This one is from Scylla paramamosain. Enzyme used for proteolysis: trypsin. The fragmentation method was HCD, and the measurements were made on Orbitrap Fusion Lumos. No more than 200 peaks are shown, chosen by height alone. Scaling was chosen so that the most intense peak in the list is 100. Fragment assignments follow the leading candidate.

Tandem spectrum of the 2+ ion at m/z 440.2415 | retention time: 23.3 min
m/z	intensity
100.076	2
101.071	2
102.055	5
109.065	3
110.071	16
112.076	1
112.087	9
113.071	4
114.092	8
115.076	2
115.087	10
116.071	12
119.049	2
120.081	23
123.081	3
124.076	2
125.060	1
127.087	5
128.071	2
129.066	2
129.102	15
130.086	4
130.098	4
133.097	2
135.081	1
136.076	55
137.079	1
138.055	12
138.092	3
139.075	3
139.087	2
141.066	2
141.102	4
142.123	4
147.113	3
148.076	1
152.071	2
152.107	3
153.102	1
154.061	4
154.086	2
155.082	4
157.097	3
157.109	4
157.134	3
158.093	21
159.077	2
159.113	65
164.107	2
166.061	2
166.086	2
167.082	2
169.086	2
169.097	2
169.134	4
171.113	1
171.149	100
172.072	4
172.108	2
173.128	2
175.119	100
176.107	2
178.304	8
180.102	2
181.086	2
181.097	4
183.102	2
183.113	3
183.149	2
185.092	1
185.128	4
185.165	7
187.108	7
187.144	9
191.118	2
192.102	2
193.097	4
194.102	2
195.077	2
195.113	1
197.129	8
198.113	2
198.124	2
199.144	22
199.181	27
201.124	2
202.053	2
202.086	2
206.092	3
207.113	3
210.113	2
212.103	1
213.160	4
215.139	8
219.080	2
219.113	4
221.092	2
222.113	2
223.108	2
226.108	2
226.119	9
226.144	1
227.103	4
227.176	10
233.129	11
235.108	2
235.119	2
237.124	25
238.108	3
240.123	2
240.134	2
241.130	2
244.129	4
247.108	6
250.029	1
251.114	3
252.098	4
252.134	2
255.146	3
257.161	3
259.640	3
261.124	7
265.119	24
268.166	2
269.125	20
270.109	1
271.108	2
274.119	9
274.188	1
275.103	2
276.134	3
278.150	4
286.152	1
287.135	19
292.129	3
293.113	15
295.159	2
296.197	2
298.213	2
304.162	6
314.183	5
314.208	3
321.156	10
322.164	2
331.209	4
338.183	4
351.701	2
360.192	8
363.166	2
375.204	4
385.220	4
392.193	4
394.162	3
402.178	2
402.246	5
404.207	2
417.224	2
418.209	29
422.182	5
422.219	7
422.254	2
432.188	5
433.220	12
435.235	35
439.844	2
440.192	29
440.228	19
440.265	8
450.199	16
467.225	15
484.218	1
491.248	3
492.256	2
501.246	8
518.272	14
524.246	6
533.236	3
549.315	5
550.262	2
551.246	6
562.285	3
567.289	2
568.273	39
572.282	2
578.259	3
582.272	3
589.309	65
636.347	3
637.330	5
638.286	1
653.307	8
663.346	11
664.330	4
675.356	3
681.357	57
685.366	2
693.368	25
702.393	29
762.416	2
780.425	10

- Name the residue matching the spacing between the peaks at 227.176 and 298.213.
  gap=71.037; residue=alanine (A); residue mass=71.037

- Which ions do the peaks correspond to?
  175.119 is y1 +R; 338.183 is y2 +Y; 435.235 is y3 +P; 582.272 is y4 +M[Oxidation]; 653.307 is y5 +A; 227.176 is b2 +IL; 298.213 is b3 +A; 157.109 is y1-H2O; 158.093 is y1-NH3; 321.156 is y2-NH3; 417.224 is y3-H2O; 418.209 is y3-NH3; 518.272 is y4-CH4SO; 589.309 is y5-CH4SO; 702.393 is y6-CH4SO; 199.181 is a2; 112.087 is R-NH3 immonium; 136.076 is Y immonium; 137.079 is Y immonium isotope

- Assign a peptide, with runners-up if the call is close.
  1. ILAM[Oxidation]PYR (99%)
Probably mixed in: VVLTYER (2+, m/z 440.25): 199.144 is b2; 304.162 is y2; 467.225 is y3; 568.273 is y4; 681.357 is y5; 780.425 is y6